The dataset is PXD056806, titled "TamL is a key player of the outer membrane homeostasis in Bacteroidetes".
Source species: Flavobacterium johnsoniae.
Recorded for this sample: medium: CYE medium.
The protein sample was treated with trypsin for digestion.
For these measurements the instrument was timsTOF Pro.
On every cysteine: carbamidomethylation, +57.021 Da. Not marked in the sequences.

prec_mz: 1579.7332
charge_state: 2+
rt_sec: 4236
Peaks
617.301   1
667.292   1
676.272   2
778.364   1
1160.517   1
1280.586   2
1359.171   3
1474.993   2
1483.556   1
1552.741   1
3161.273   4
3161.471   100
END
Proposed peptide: WAADSYVTTN[+0.9840]GLPIQQTGNSQFTGDDTAAK
Reliability: tentative, 50%
Other contenders: another sequence or form [tentative, 50%]
Neutral mass: 3157.452 Da
Peak labels: 676.272 b6-H2O; 778.364 y8; 1280.586 b12